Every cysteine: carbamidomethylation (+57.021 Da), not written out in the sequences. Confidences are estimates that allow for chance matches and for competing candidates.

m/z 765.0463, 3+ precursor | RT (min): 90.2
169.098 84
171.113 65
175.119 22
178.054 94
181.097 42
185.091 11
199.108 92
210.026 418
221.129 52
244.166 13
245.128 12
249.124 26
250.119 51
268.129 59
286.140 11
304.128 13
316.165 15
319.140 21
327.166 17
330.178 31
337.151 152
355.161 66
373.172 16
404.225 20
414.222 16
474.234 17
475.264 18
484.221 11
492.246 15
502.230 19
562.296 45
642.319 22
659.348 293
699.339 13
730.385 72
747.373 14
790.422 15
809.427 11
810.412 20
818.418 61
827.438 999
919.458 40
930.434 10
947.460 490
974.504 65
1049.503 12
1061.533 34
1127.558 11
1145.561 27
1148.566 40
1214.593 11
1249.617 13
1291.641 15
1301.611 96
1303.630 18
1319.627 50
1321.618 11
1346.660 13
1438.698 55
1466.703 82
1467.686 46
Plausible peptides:
#1 TFIRDNAEPTSSFPAPSAATGR, 99%
Chemical formula: C99H153N29O34 | Monoisotopic mass: 2292.1135 Da | Backbone bonds with an ion: 15 of 21 | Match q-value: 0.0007 | Source protein: Uncharacterized protein (LtaPh_2719700, A0A640KKQ5) | Taxon: Leishmania tarentolae
Labelled peaks:
  175.119 y1
  404.225 y4
  475.264 y5
  562.296 y6
  659.348 y7
  330.178 y7^2
  730.385 y8
  827.438 y9
  414.222 y9^2
  974.504 y10
  1061.533 y11
  1148.566 y12
  1249.617 y13
  1346.660 y14
  249.124 b2
  747.373 b6
  818.418 b7
  947.460 b8
  474.234 b8^2
  1145.561 b10
  1319.627 b12
  1466.703 b13
  316.165 y3-17
  642.319 y7-17
  809.427 y9-18
  810.412 y9-17
  930.434 b8-17
  1127.558 b10-18
  1214.593 b11-18
  1301.611 b12-18
  221.129 a2
  790.422 a7
  919.458 a8
  1438.698 a13
  169.098 internal PA
  171.113 internal PT-28
  181.097 internal PT-18
  185.091 internal PS
  199.108 internal PT
  245.128 internal FP
  268.129 internal PTS-18
  286.140 internal PTS
  327.166 internal APSA
  373.172 internal PTSS

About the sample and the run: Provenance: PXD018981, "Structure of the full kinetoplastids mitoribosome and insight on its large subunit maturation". The study covers Leishmania tarentolae and Trypanosoma cruzi cruzi. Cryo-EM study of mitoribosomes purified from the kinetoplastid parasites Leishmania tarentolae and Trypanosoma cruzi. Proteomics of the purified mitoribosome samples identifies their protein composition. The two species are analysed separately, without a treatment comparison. Proteins were proteolysed with trypsin. The experiment used Q Exactive as its mass spectrometer.